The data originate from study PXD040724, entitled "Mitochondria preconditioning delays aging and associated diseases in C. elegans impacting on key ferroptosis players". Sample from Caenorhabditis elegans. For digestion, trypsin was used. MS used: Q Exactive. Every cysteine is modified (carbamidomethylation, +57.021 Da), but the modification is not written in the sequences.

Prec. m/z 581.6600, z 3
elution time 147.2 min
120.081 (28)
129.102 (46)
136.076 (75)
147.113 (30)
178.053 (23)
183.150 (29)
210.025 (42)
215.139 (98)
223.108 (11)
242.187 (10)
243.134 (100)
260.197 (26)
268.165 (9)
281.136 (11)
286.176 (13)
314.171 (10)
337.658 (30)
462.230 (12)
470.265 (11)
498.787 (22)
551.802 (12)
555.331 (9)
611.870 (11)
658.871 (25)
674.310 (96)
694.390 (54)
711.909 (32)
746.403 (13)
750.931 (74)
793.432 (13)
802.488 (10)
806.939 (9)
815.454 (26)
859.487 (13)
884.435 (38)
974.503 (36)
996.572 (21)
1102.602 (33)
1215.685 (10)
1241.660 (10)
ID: IEIATLKDELLDELK
Confidence: good
Runners-up: none found
Modified residues: none; Elemental formula: C78H135N17O27; Mass error: -7.5 ppm; Matched intensity: 53%; Source protein: Dynein regulatory complex subunit 4 (CELE_Y18D10A.11, Q9XW20); Protein positions: 7-21; Species: Caenorhabditis elegans; Precursor neutral mass: 1741.958 Da; Order taken from the database: D8-E13
Interpreted peaks:
| m/z | ion |
|---|---|
| 243.13 | b2 |
| 215.14 | a2 |
| 750.93 | y13^2 |
| 694.39 | y12^2 |
| 129.10 | y1-H2O |
| 974.50 | y8 |
| 1102.60 | y9 |
| 147.11 | y1 |
| 260.20 | y2 |
| 815.45 | y14^2 |
| 658.87 | y11^2 |
| 286.18 | IAT internal |
| 551.80 | y9^2 |
| 314.17 | EIA internal |
| 242.19 | y2-H2O |
| 1215.69 | y10 |
| 806.94 | y14-NH3^2 |
| 268.17 | IAT-H2O internal |